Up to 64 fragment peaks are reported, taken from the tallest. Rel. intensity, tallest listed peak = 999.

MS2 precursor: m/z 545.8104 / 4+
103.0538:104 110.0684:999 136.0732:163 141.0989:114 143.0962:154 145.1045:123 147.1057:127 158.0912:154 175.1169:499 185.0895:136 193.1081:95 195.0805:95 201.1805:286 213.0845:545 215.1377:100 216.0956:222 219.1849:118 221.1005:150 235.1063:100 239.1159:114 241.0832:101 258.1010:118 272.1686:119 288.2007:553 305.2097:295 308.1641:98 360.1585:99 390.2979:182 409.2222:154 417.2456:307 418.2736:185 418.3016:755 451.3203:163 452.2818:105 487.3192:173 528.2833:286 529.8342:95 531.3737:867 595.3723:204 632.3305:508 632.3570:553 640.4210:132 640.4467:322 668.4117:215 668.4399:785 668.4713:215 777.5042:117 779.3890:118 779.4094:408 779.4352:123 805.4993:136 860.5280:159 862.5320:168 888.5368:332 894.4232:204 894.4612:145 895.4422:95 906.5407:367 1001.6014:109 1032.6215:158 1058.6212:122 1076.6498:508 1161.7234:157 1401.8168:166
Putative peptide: [iTRAQ8plex]-ILHHTIGLPDFSQELR
Confidence: near certain
Not ruled out: none
Mods: an iTRAQ 8-plex tag on the N-terminus
Formula: C92[13C]7H158N27[15N]O27
Calculated mass: 2179.2056 Da
Share of listed intensity explained: 65%
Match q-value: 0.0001
Precursor neutral mass: 2179.212 Da
Order taken from the database: I6-G7, S12-Q13
Peak identities:
Imm-H 110.0684
b2 531.3737
b3 668.4399
b1 418.3016
y2 288.2007
b7 1076.6498
y5 632.3305
y1 175.1169
y6 779.4094
b5 906.5407
b5-H2O 888.5368
a3 640.4467
y3 417.2456
whole tag 305.2097
y4-NH3 528.2833
internal SQ 216.0956
y7 894.4232
b8(2+) 595.3723
a1 390.2979
b10 1401.8168
y1-NH3 158.0912
internal HTIG 409.2222
b4 805.4993
b7-H2O 1058.6212
a4 777.5042
internal HT 239.1159
b6-H2O 1001.6014
internal FS 235.1063
internal TI 215.1377
y5-NH3(2+) 308.1641
b7-H2O(2+) 529.8342

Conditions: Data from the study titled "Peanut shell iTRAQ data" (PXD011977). Source species: Arachis hypogaea. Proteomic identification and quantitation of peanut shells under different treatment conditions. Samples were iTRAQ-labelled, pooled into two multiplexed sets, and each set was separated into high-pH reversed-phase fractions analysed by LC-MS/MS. Recorded for this sample: run type: fraction series; material: shell; extract: high-pH reversed-phase peptide fraction; itraq channels: mixed treatment conditions. Digestion protease: trypsin. Instrument | TripleTOF 5600.